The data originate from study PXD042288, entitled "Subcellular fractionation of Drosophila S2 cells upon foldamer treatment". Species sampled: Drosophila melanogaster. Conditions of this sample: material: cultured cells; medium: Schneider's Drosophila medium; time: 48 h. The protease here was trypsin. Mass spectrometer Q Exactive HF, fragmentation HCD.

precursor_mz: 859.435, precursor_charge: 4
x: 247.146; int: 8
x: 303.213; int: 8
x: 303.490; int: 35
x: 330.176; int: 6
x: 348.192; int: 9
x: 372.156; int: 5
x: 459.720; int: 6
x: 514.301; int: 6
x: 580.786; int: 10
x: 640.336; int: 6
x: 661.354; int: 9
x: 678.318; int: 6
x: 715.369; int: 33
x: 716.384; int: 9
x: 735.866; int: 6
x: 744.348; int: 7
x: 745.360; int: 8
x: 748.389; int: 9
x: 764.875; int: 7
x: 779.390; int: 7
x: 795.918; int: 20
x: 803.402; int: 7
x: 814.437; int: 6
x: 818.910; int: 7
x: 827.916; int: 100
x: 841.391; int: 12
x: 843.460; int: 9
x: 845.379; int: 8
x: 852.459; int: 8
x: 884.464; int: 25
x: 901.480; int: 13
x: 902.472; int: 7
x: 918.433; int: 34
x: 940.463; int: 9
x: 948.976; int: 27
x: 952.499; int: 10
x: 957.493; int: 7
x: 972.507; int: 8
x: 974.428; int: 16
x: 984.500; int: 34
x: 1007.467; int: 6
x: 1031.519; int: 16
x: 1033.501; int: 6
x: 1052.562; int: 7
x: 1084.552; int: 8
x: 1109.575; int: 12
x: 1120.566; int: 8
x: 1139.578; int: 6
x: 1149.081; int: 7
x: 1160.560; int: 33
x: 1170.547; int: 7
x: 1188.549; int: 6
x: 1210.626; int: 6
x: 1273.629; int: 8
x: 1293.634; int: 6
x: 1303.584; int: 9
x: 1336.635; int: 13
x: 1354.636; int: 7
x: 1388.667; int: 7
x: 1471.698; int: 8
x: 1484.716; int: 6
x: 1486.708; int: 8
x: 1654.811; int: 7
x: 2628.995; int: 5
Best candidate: VFTLAESLGGYESLAELPSIM[+15.9949]THASVPAEDRK
Match probability: 99%
Other contenders: nothing close
Formula: C151H240N38O51S; Explained intensity: 59%; Bond coverage: 20 of 31; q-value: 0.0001; From protein: cystathionine gamma-lyase (Cth, O97121); Location: 327-358; Measured neutral mass: 3433.711 Da; Order not fixed by the main ion series: V1-F2, L4-E6, L8-Y11, I20-M21, P27-D30, R31-K32
Ion assignments: b2 at 247.146, y2 at 303.213, b3-H2O at 330.176, b3 at 348.192, b5-H2O at 514.301, b6 at 661.354, y6 at 715.369, y13^2 at 735.866, b7 at 748.389, y14^2 at 779.390, y15-CH4SO^2 at 795.918, y7 at 814.437, y15-H2O^2 at 818.910, y15^2 at 827.916, b8-H2O at 843.460, y16-CH4SO^2 at 852.459, y16^2 at 884.464, y8 at 901.480, y17-NH3^2 at 940.463, y17^2 at 948.976, y18-CH4SO^2 at 952.499, b10-H2O at 957.493, y9 at 972.507, y18^2 at 984.500, y20-CH4SO^2 at 1052.562, y20^2 at 1084.552, y10 at 1109.575, b11-H2O at 1120.566, y21^2 at 1149.081, y11 at 1210.626, b13-H2O at 1336.635, b13 at 1354.636, y15 at 1654.811